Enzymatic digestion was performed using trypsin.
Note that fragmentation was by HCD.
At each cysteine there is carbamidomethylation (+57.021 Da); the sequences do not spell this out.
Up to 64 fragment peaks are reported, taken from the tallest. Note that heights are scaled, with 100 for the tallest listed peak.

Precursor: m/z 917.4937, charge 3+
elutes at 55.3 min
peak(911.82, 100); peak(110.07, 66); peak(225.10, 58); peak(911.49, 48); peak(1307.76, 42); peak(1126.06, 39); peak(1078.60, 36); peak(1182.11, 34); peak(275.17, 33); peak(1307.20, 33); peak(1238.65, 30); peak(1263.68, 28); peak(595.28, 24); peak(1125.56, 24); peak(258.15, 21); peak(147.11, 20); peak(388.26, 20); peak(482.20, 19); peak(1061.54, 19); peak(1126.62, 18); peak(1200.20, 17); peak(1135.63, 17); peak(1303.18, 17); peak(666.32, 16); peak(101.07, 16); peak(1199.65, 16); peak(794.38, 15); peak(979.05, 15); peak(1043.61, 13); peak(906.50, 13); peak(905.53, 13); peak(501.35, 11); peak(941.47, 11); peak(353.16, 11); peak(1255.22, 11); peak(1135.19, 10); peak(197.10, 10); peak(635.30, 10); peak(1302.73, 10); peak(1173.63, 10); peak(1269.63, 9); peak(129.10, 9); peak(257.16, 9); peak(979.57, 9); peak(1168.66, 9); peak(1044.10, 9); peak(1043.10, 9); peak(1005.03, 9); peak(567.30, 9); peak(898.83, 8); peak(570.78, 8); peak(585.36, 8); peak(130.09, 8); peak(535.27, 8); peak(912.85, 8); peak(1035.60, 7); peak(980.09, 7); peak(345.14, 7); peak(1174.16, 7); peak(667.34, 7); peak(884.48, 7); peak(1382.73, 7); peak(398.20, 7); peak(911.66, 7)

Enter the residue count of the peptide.
Length: 24 residues.

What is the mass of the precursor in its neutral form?
Neutral mass = 3 × (m/z − 1.00728) = 2749.459 Da.

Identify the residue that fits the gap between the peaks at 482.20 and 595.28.
They sit 113.08 apart, and that matches leucine or isoleucine (L/I) (residue mass 113.08).

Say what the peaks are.
m/z 101.07: Imm-Q
m/z 110.07: Imm-H
m/z 129.10: y1-H2O
m/z 130.09: y1-NH3
m/z 147.11: y1
m/z 197.10: a2
m/z 225.10: b2
m/z 257.16: y2-H2O
m/z 258.15: y2-NH3
m/z 275.17: y2
m/z 345.14: SQE internal
m/z 353.16: b3
m/z 388.26: y3
m/z 482.20: b4
m/z 501.35: y4
m/z 535.27: b9^2+
m/z 570.78: b10^2+
m/z 595.28: b5
m/z 635.30: b11^2+
m/z 666.32: b6
m/z 794.38: b7
m/z 905.53: y16^2+
m/z 911.49: precursor-H2O^3+
m/z 911.82: precursor-NH3^3+
m/z 979.05: y17^2+
m/z 1061.54: b19^2+
m/z 1078.60: y19^2+
m/z 1125.56: b20^2+
m/z 1126.06: b20^2+ 13C
m/z 1126.62: y20-NH3^2+
m/z 1182.11: b21^2+
m/z 1199.65: y21^2+
m/z 1238.65: b22^2+
m/z 1263.68: y22^2+
m/z 1307.20: y23^2+

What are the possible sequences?
HSQEIAQFQAELAEARAQLQLLQK
Reliability: very high, 99%

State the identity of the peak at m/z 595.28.
Ion: b5. m/z: 595.28. Corresponds to the first 5 residues (HSQEI), charge 1+.

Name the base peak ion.
What appears at m/z 911.82 is precursor-NH3^3+, namely the whole peptide after loss of ammonia.